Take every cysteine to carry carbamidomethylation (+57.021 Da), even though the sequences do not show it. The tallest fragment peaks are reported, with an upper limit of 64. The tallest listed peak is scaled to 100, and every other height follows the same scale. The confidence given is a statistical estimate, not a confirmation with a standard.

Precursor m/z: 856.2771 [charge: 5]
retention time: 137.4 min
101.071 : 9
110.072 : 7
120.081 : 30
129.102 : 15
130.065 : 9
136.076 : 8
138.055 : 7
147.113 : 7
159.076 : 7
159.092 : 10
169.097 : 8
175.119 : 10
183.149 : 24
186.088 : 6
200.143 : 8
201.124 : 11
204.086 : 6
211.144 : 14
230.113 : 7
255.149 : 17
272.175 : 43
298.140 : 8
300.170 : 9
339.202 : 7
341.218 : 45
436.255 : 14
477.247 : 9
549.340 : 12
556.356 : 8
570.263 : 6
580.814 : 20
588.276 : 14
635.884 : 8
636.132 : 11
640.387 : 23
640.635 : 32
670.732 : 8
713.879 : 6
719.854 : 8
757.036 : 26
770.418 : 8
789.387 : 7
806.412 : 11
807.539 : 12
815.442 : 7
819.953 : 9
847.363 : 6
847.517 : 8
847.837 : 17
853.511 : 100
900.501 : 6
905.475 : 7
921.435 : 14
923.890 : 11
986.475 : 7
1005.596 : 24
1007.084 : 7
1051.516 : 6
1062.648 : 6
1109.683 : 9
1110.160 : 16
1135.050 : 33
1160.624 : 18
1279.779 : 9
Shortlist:
- LSSSFGNLDPFGTGQPLPPLQIPQQTAQHSIVLPLKKPPK isolated at M+1 60%
Measured neutral mass: 4276.349 Da (M+1 peak)
Ion assignments: 147.113 -> y1, 341.218 -> y3, 807.539 -> y7, 1005.596 -> y18^2+, 670.732 -> y18^3+, 1279.779 -> y23^2+, 853.511 -> y23^3+, 201.124 -> b2, 806.412 -> b8, 921.435 -> b9, 129.102 -> y1-18, 789.387 -> b8-17, 339.202 -> internal QPL, 436.255 -> internal QPLP, 549.340 -> internal PPLQI, 588.276 -> internal PFGTGQ, 101.071 -> Q immonium, 110.072 -> H immonium, 120.081 -> F immonium

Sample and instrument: The material is from Homo sapiens. Sample conditions: strain: primary erythroid progenitor (CFU-E) cells; material: whole cell lysate; clinical group: healthy donor; treatment: unstimulated, growth factor deprived; method: label-free LC-MS/MS, Q Exactive. The sample was digested using trypsin. MS/MS fragmentation: HCD.